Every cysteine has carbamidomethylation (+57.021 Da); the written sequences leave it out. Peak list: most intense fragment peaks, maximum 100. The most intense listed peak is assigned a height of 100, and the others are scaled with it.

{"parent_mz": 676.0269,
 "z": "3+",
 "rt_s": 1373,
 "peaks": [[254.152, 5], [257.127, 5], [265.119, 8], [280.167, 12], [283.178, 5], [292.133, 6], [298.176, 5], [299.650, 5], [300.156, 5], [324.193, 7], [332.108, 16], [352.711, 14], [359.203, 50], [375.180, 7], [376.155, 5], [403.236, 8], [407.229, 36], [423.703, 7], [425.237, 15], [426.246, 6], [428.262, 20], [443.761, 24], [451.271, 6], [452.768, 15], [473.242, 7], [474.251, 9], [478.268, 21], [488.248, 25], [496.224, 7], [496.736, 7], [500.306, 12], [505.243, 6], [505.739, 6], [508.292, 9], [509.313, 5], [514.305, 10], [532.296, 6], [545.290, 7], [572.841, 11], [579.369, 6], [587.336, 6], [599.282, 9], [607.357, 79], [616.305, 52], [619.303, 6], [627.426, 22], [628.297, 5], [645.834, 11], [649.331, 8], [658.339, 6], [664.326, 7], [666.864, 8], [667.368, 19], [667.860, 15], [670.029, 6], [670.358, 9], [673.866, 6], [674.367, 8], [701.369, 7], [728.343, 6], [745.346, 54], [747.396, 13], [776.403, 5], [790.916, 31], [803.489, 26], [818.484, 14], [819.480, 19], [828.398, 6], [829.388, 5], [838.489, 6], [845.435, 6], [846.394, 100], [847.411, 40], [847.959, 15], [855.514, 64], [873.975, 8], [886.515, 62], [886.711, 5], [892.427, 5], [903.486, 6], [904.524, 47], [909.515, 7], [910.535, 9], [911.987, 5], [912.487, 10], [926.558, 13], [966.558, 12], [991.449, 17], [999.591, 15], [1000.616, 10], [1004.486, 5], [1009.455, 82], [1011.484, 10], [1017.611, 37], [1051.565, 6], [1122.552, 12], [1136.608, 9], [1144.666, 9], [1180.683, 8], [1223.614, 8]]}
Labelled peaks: int GVP 254.15 | int YT 265.12 | int PVT-H2O 280.17 | int PVT 298.18 | y5-H2O++ 299.65 | b7++ 352.71 | y3 359.20 | y7++ 423.70 | b9-H2O++ 443.76 | b4 451.27 | b9++ 452.77 | y4 488.25 | y8-H2O++ 496.22 | b10-H2O++ 500.31 | b5 508.29 | b10++ 509.31 | y5-NH3 599.28 | b6 607.36 | y5 616.31 | parent-H2O+++ 670.03 | parent-NH3+++ 670.36 | y6 745.35 | b8 803.49 | y7-H2O 828.40 | y7 846.39 | b9-H2O 886.52 | b9 904.52 | y8-H2O 991.45 | b10-H2O 999.59 | y8 1009.46 | b10 1017.61 | y9 1122.55 | b11 1180.68 | y10 1223.61
Assignment: LLSHGVPVTIYTEQEPSR
How sure: secure
Modifications: none; Theoretical neutral mass: 2025.0531 Da; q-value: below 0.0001; Protein: Monooxygenase (BHS09_15095, A0AAE6FZI6); Protein positions: 20-37; Protein's organism: Myxococcus xanthus; Neutral mass: 2025.059 Da; Order not shown by the fragments: L1-H4, P16-R18

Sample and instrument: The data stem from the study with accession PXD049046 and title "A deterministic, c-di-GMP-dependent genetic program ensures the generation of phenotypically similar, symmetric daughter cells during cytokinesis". Sample species: Myxococcus xanthus. Experimental condition: material: cells; treatment: biotin 100 µM and cephalexin 35 µg/ml; time: 4 h; medium: 1% CTT liquid medium; extract: streptavidin enrichment of biotinylated proteins, on-bead tryptic digest. Peptides were produced with trypsin as the protease. Note that the data were acquired on Orbitrap Exploris 480 with HCD fragmentation.